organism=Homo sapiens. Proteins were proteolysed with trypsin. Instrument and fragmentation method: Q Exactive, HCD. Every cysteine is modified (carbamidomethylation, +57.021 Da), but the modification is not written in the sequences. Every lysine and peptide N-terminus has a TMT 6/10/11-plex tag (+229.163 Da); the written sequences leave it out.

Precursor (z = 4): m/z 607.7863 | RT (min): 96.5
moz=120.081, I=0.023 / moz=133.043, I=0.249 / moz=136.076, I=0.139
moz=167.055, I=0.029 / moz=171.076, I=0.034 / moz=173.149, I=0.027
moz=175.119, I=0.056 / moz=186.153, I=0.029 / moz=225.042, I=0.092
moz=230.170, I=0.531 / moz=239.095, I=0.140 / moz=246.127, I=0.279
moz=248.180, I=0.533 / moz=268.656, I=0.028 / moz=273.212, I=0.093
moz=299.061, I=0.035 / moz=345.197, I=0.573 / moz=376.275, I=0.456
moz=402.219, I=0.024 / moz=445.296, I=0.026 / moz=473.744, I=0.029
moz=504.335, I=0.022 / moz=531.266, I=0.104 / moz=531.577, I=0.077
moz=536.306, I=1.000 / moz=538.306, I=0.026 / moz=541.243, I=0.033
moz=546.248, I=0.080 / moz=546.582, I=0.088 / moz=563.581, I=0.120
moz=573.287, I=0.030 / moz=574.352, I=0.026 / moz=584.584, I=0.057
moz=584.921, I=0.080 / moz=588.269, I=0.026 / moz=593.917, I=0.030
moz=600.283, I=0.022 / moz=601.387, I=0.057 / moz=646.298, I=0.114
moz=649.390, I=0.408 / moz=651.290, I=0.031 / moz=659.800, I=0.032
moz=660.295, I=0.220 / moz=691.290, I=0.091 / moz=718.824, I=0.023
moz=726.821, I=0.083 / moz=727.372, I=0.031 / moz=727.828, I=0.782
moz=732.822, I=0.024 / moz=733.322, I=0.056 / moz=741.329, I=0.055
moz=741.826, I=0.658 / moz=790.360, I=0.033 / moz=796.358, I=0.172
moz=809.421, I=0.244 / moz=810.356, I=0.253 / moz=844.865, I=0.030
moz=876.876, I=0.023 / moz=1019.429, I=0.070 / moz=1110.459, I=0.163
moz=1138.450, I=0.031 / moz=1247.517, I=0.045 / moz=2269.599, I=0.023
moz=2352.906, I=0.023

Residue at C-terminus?
Lysine (K)

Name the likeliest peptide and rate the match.
N(deam)GECVNDRGSYHCICK (confidence 99%)

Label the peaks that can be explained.
133.043 is immonium C(cam); 136.076 is immonium Y; 230.170 is cleaved tag; 268.656 is y2++; 345.197 is b1; 376.275 is y1; 402.219 is b2; 473.744 is y5++; 531.266 is b3; 536.306 is y2; 588.269 is b8++; 593.917 is b13+++; 649.390 is y3; 651.290 is b10-H2O++; 660.295 is b10++; 691.290 is b4; 732.822 is b11-H2O++; 741.826 is b11++; 790.360 is b5; 809.421 is y4; 810.356 is b12++; 1019.429 is b7

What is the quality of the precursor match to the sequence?
The mass error is +1.1 ppm, as the calculated m/z is 607.7857.